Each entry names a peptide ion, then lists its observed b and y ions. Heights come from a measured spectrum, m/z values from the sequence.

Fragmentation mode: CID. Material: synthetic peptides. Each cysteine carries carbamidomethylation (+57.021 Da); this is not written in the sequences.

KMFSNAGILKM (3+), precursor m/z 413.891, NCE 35
150.058	7	y1
252.664	4	y4++
278.153	2	y2
281.175	9	y5++
304.647	2	b5++
316.694	4	y6++
340.165	100	b6++
368.676	15	b7++
391.237	39	y3
407.211	33	b3
425.218	39	b8++
481.760	11	b9++
490.765	2	y9++
504.321	9	y4
545.807	24	b10++
556.286	4	y10++
561.343	17	y5
608.286	7	b5
679.323	4	b6
736.345	9	b7

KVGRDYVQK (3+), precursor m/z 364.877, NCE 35
147.113	6	y1
278.664	3	b5++
326.669	3	y5++
409.730	6	b7++
433.230	36	y7++
473.759	18	b8++
482.764	100	y8++
537.303	5	y4

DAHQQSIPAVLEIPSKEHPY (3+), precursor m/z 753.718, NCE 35
380.685	2	y6++
416.193	2	y3
429.211	6	y7++
452.189	6	b4
485.753	8	y8++
545.235	4	y4
550.275	1	y9++
580.247	26	b5
606.817	2	y10++
645.328	3	b12++
656.351	2	y11++
667.279	4	b6
673.330	3	y5
691.869	44	y12++
701.870	2	b13++
740.396	2	y13++
760.362	5	y6
780.363	24	b7
796.938	2	y14++
840.454	6	y15++
857.415	100	y7
904.483	18	y16++
922.481	8	b17++
948.453	12	b9
970.499	19	y8
991.010	81	b18++
1047.522	22	b10
1099.542	11	y9
1160.606	3	b11
1212.626	6	y10
1289.648	10	b12
1402.733	9	b13
1479.784	2	y13

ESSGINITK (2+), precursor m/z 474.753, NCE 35
147.113	16	y1
217.082	4	b2
248.160	100	y2
361.245	29	y3
366.716	50	y7++
410.232	4	y8++
475.287	4	y4
588.372	21	y5
645.393	23	y6
732.425	18	y7

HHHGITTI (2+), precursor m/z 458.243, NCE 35
132.102	2	y1
233.150	40	y2
235.106	2	b4++
275.125	58	b2
291.648	14	b5++
334.197	30	y3
342.172	21	b6++
389.714	6	y7++
392.696	100	b7++
412.184	16	b3
447.281	5	y4
469.205	8	b4
504.303	9	y5
582.290	85	b5
641.362	54	y6
683.337	20	b6
778.421	14	y7
784.385	6	b7

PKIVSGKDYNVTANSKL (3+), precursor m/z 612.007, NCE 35
226.155	10	b2
260.197	1	y2
339.239	8	b3
347.229	2	y3
355.732	3	b7++
366.716	1	y7++
413.245	2	b8++
438.307	6	b4
461.272	4	y4
494.777	5	b9++
505.269	2	y9++
525.340	6	b5
532.309	8	y5
551.798	6	b10++
562.783	23	y10++
582.361	6	b6
601.332	16	b11++
633.357	21	y6
651.856	5	b12++
655.341	8	y12++
687.375	8	b13++
698.857	21	y13++
710.456	2	b7
732.425	8	y7
744.396	7	b14++
748.391	40	y14++
787.912	11	b15++
804.933	100	y15++
825.483	4	b8
846.468	4	y8
851.960	15	b16++
868.981	6	y16++
988.546	2	b9
1009.531	1	y9
1124.558	2	y10

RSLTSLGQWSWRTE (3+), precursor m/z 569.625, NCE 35
249.108	13	y2
329.698	2	b6++
339.664	6	y5++
357.224	1	b3
358.208	6	b7++
405.209	19	y3
422.238	19	b8++
432.704	21	y6++
458.272	3	b4
496.733	10	y7++
515.277	46	b9++
525.244	18	y8++
545.304	14	b5
558.793	22	b10++
581.786	2	y9++
591.289	36	y4
625.302	2	y10++
651.833	8	b11++
658.388	17	b6
675.826	2	y11++
678.321	52	y5
715.410	9	b7
729.884	100	b12++
732.367	5	y12++
780.408	37	b13++
843.468	22	b8
864.400	19	y6
992.458	2	y7
1029.548	2	b9

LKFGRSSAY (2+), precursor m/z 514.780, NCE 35
182.081	2	y1
242.186	13	b2
253.118	1	y2
389.255	7	b3
424.243	20	b8++
458.238	24	y8++
583.283	1	y5
602.377	2	b5
640.305	20	y6
776.441	2	b7
787.373	100	y7
847.478	7	b8
915.468	1	y8

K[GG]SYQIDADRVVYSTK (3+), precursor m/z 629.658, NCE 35
248.160	3	y2
249.632	1	y4++
330.177	11	b2
335.193	5	y3
426.751	29	y7++
484.264	5	y8++
493.241	8	b3
498.256	10	y4
518.241	1	b8++
519.783	66	y9++
577.296	19	y10++
596.291	2	b9++
597.324	7	y5
621.299	8	b4
633.838	4	y11++
645.826	4	b10++
695.360	8	b11++
696.393	7	y6
697.867	44	y12++
734.383	6	b5
776.891	10	b12++
779.399	100	y13++
820.407	11	b13++
822.915	45	y14++
849.410	19	b6
852.494	6	y7
870.931	6	b14++
1035.474	4	b8
1038.558	8	y9